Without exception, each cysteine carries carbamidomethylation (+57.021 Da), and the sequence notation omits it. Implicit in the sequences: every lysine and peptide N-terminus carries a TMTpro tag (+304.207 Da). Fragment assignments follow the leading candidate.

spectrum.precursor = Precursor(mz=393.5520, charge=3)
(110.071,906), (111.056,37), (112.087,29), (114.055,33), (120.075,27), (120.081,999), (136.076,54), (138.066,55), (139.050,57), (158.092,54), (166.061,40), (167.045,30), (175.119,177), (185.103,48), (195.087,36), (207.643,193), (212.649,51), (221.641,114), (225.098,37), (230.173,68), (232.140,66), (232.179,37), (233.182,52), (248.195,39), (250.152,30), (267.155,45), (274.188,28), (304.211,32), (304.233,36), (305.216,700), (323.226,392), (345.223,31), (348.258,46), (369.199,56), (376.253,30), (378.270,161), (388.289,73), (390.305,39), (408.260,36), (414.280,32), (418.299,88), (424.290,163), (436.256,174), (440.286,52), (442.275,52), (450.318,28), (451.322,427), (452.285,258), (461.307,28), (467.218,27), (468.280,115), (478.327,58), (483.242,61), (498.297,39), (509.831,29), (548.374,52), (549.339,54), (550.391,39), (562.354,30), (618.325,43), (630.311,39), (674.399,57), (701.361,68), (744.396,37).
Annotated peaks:
ion	m/z
Imm-H	110.071
Imm-R-NH3	112.087
Imm-F	120.081
y1-NH3	158.092
y1	175.119
y3 2+	185.103
y2	232.140
whole tag	305.216
y3	369.199
a1	408.260
b1	436.256
y4	483.242
b2	549.339
y5	630.311
Assignment: MIFNHGR - confident
Modified residues: only the fixed ones | Molecular formula: C46[13C]7H84N14[15N]2O12S | Calculated mass: 1177.6351 Da | Error: -0.8 ppm | Bonds covered: 6 of 6 | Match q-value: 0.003 | Precursor neutral mass: 1177.634 Da

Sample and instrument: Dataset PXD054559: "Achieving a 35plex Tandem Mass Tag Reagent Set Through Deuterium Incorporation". Sample origin: Homo sapiens. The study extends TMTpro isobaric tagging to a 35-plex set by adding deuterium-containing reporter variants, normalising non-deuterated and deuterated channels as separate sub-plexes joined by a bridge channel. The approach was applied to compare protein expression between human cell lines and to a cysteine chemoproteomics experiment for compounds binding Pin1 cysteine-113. Sample details: material: cells. The protease used was trypsin. Fragmentation | HCD.